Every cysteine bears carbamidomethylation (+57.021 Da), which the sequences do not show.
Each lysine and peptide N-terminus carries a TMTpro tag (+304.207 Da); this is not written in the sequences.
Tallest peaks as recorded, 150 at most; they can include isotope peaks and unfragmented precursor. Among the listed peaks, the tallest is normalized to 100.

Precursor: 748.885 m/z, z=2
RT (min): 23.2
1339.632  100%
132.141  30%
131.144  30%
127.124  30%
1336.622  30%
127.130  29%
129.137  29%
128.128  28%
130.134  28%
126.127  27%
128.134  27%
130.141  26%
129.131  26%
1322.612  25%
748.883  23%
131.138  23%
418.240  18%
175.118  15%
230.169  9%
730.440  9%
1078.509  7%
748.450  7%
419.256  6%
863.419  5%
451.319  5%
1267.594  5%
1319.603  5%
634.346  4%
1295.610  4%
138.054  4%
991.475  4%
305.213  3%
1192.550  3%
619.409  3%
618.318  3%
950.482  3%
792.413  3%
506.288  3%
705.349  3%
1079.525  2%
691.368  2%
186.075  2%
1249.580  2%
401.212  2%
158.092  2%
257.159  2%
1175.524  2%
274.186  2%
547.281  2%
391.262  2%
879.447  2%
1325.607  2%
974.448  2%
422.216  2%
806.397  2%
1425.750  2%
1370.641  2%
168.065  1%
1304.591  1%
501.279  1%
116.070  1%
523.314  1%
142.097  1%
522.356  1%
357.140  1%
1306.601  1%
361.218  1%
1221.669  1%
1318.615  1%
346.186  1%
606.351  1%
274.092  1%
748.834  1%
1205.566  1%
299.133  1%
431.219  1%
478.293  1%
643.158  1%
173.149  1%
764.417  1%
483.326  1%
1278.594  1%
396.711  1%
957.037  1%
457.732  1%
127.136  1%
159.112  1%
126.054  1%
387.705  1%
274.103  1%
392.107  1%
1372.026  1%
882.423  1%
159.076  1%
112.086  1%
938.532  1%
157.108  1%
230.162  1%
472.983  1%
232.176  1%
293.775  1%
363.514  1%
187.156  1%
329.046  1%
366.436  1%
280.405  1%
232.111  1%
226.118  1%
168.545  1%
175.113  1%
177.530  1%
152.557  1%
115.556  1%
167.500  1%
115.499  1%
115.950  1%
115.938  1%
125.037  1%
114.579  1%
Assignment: NSQGTSAEGSVR
Estimated probability: 0.99
Mods: only the fixed ones | Elemental formula: C53[13C]7H102N18[15N]2O24 | Theoretical neutral mass: 1495.7551 Da | Explained intensity: 62% | Bonds covered: 11 of 11 | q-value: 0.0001 | Organism: Mus musculus | Neutral mass: 1495.755 Da | Residues the ladder does not order: none
Labelled peaks:
175.12,y1
274.19,y2
361.22,y3
418.24,y4
547.28,y5
618.32,y6
705.35,y7
806.40,y8
863.42,y9
991.48,y10
1078.51,y11
419.26,b1
506.29,b2
634.35,b3
691.37,b4
792.41,b5
879.45,b6
950.48,b7
157.11,y1-H2O
158.09,y1-NH3
257.16,y2-NH3
401.21,y4-NH3
974.45,y10-NH3
1205.57,b10-H2O
391.26,a1
478.29,a2
606.35,a3
764.42,a5
748.88,precursor 2+
274.10,internal EGS
112.09,imm R-NH3
305.21,tag ion
126.13,reporter ion
127.12,reporter ion
127.13,reporter ion
127.14,reporter ion
128.13,reporter ion
128.13,reporter ion
129.13,reporter ion
129.14,reporter ion
130.13,reporter ion
130.14,reporter ion
131.14,reporter ion
131.14,reporter ion
132.14,reporter ion

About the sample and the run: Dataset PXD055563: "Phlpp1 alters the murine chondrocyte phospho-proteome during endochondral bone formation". Sample organism: Mus musculus. Sample conditions: material: chondrocytes; extract: total protein (unenriched); fraction: 12. Digested with trypsin. MS/MS acquired on Orbitrap Fusion Lumos.